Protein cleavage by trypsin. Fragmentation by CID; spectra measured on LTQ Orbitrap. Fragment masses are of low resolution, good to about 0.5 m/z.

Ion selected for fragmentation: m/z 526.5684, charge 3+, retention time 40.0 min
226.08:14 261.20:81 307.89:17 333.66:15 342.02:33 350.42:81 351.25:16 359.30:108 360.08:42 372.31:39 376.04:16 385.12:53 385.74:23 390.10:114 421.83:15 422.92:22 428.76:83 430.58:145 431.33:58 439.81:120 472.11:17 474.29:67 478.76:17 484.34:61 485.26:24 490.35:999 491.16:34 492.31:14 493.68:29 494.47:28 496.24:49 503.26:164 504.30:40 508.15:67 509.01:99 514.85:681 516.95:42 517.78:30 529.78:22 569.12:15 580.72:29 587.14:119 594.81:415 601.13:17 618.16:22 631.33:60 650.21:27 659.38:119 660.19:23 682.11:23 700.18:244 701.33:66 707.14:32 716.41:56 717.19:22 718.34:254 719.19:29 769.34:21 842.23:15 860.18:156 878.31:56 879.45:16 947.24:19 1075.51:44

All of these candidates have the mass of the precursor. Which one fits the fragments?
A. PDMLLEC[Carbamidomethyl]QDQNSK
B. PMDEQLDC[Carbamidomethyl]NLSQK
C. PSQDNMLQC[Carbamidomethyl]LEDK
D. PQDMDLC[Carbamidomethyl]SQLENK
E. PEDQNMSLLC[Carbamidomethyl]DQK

The answer is PQDMDLC[Carbamidomethyl]SQLENK, option D. Matching the b and y ions to the spectrum gives 6 for A, 2 for B, 1 for C, 16 for D and 2 for E.

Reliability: 99%
Fragment ions: 261.20 [y2+]; 390.10 [y3+]; 503.26 [y4+]; 631.33 [y5+]; 718.34 [y6+]; 878.31 [y7+]; 439.81 [y7++]; 496.24 [y8++]; 226.08 [b2+]; 472.11 [b4+]; 587.14 [b5+]; 700.18 [b6+]; 860.18 [b7+]; 430.58 [b7++]; 474.29 [b8++]; 594.81 [b10++]; 659.38 [b11++]; 716.41 [b12++]; 650.21 [b11-H2O++]; 350.42 [b6++ or y6-H2O++]; 504.30 [y4+ isotope]; 719.19 [y6+ isotope]; 879.45 [y7+ isotope]